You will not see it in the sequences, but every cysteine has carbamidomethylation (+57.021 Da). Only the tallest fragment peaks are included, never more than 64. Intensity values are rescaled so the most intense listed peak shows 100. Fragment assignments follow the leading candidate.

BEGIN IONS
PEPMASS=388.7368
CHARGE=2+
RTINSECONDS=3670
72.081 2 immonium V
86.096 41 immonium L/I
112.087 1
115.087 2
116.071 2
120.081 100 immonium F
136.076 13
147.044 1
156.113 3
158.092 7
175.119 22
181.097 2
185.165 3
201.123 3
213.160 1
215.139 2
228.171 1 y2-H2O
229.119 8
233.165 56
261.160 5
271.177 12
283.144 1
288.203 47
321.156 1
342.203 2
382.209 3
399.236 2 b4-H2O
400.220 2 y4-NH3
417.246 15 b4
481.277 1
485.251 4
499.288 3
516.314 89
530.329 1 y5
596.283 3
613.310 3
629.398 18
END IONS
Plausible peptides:
1) VFLGNVK (prob. 85%)
PTMs: none; Calculated mass: 775.4592 Da; Matched intensity: 34%; Cleavages seen: 2 of 6; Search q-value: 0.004; Protein match: phosphoenolpyruvate carboxylase (KIW84_022601, A0A9D4YER7); Measured neutral mass: 775.459 Da; Stretches of unproven order: V1-F2, L3-G4, N5-K7

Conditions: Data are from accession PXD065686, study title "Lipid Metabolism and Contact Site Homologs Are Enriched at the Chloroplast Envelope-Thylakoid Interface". The sample was taken from Lathyrus oleraceus. Experimental condition: material: chloroplast membrane fraction; extract: sucrose gradient membrane fraction, in-gel tryptic digest. Peptides were produced with trypsin as the protease. Run on Orbitrap Eclipse.